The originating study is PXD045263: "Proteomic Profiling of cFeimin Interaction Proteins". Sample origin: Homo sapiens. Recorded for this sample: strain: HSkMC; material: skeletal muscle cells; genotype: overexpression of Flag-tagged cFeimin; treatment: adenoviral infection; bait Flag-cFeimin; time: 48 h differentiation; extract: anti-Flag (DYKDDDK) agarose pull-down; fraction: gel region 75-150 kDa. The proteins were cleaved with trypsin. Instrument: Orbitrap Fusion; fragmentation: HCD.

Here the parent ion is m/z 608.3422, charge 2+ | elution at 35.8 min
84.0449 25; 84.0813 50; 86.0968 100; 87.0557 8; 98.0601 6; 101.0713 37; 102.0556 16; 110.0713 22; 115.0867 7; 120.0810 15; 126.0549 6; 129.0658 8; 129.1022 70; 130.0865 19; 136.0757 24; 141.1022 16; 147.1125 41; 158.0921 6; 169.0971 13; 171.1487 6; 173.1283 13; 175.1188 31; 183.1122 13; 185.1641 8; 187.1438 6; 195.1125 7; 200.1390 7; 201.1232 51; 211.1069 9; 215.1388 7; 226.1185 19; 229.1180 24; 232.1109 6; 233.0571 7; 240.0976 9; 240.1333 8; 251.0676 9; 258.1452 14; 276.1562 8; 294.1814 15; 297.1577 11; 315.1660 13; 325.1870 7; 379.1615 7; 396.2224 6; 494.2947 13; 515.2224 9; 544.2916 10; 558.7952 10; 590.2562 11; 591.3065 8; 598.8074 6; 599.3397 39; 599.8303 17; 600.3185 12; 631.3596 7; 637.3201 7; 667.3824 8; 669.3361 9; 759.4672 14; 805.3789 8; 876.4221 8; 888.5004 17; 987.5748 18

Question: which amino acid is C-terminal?
Lysine, symbol K.

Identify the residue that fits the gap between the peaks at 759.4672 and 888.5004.
Gap 129.0332: glutamate (E), residue mass 129.0426.

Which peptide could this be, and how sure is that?
EVVEKELLEK
Estimated confidence: firm, 99%

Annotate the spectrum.
84.0449 = imm E-H2O; 84.0813 = imm K-NH3; 86.0968 = imm L/I; 102.0556 = a1; 129.1022 = y1-H2O; 130.0865 = y1-NH3; 147.1125 = y1; 201.1232 = a2; 211.1069 = b2-H2O; 229.1180 = b2; 258.1452 = y2-H2O; 276.1562 = y2; 494.2947 = y8++; 599.3397 = precursor-H2O++; 599.8303 = precursor-NH3++; 631.3596 = y5; 759.4672 = y6; 888.5004 = y7; 987.5748 = y8

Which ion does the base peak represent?
m/z 86.0968 is identified as imm L/I, representing the immonium ion of leucine or isoleucine.